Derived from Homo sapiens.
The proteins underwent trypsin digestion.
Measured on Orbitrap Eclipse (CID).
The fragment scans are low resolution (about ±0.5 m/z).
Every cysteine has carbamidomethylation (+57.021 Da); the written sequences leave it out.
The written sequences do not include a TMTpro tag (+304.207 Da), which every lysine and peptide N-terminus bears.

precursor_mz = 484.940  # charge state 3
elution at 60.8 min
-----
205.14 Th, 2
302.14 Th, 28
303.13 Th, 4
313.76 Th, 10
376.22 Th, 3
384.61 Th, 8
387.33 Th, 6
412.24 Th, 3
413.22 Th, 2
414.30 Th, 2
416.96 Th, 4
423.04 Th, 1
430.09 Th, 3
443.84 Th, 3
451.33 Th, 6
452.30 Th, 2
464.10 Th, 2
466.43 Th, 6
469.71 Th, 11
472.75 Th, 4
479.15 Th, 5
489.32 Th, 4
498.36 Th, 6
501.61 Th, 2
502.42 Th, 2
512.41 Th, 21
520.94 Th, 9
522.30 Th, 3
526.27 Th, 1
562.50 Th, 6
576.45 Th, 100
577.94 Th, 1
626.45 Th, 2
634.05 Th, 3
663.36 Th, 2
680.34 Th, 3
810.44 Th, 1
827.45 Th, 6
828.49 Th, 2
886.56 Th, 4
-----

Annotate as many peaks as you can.
302.14: y2
313.76: b3^2+
376.22: b1
384.61: b7^3+
387.33: b4^2+
412.24: y3-H2O
430.09: y3
443.84: b5^2+
489.32: b2
512.41: b6^2+
576.45: b7^2+
680.34: y5
827.45: y6
828.49: y6 iso1
886.56: b5

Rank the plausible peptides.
{"AIHFIHQPW": 0.99}